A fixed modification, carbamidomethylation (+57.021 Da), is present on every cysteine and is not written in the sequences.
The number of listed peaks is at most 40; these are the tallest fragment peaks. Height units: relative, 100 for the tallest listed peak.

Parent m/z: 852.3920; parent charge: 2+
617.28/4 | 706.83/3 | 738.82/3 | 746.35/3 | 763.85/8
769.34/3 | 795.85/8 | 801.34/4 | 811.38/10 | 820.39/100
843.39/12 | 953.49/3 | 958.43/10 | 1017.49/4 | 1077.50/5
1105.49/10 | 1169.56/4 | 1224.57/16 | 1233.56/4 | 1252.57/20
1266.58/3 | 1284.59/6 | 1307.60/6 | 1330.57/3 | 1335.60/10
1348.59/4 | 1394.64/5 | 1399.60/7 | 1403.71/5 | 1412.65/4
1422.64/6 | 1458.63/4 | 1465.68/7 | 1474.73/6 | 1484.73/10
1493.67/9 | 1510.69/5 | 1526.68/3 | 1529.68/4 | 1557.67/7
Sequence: INQDTDRDFFM[Oxidation]SAK (confidence 99%)
Elemental formula: C72H110N20O26S
Mass error: +4.3 ppm
Share of listed intensity explained: 77%
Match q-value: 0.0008
Residues the ladder does not order: T5-D6, R7-D8, S12-A13
Peak assignments:
m/z 617.28: y_10^2
m/z 706.83: y_12-CH4SO^2
m/z 738.82: y_12^2
m/z 746.35: y_6
m/z 763.85: y_13-CH4SO^2
m/z 795.85: y_13^2
m/z 820.39: p-CH4SO^2
m/z 953.49: y_8-CH4SO
m/z 958.43: b_8
m/z 1017.49: y_8
m/z 1077.50: a_9
m/z 1105.49: b_9
m/z 1169.56: y_10-CH4SO
m/z 1224.57: a_10
m/z 1233.56: y_10
m/z 1252.57: b_10
m/z 1284.59: y_11-CH4SO
m/z 1330.57: y_11-H2O
m/z 1335.60: b_11-CH4SO
m/z 1348.59: y_11
m/z 1399.60: b_11
m/z 1412.65: y_12-CH4SO
m/z 1422.64: b_12-CH4SO
m/z 1458.63: y_12-H2O
m/z 1493.67: b_13-CH4SO
m/z 1529.68: a_13
m/z 1557.67: b_13

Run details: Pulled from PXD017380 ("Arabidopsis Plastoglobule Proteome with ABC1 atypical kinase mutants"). Organism: Arabidopsis thaliana. The sample: strain: Col-0; time: 2.5 weeks growth; medium: soil, 16 hour photoperiod. Proteins were digested with trypsin. The measurements were made on Q Exactive.